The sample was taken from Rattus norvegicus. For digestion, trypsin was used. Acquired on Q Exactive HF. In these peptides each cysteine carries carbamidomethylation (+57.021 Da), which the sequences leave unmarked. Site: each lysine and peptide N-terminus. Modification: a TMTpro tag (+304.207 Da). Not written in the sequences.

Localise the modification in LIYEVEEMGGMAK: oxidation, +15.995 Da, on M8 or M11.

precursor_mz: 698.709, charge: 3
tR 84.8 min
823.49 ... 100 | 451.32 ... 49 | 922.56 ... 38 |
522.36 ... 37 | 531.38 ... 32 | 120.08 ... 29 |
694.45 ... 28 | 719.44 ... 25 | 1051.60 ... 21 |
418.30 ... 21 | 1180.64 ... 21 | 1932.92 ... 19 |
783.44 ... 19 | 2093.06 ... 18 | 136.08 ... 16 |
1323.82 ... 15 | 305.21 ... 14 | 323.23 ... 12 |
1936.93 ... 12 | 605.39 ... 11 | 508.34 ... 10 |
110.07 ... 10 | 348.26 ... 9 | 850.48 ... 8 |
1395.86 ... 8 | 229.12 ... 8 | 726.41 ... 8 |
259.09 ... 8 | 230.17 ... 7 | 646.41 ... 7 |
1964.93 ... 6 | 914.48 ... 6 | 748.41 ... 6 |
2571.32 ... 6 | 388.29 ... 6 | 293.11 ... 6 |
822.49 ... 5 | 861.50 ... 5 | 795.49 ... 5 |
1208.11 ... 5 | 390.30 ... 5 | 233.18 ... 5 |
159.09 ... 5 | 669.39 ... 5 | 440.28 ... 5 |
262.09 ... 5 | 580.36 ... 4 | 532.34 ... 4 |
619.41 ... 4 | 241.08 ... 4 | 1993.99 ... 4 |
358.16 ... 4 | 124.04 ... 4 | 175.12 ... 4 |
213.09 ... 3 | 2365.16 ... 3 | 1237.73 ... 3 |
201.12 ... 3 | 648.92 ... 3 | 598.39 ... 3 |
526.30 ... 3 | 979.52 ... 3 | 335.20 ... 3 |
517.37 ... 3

y3+ at 669.39, y4+ at 726.41 and y5+ at 783.44 can be explained by M11 but not by M8. Answer: M11 (LIYEVEEMGGM[+15.9949]AK).

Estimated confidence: very high
Fragment matches: 451.32 (y1+); 522.36 (y2+); 669.39 (y3+); 335.20 (y3++); 726.41 (y4+); 783.44 (y5+); 914.48 (y6+); 418.30 (b1+); 531.38 (b2+); 694.45 (b3+); 823.49 (b4+); 922.56 (b5+); 1051.60 (b6+); 1180.64 (b7+); 605.39 (y3-CH4SO+); 719.44 (y5-CH4SO+); 850.48 (y6-CH4SO+); 979.52 (y7-CH4SO+); 390.30 (a1+); 795.49 (a4+); 201.12 (internal EV-CO); 229.12 (internal EV); 241.08 (internal EE-H2O); 259.09 (internal EE); 262.09 (internal GGM[+15.9949]); 293.11 (internal YE); 358.16 (internal EVE); 136.08 (immonium Y); 305.21 (whole tag)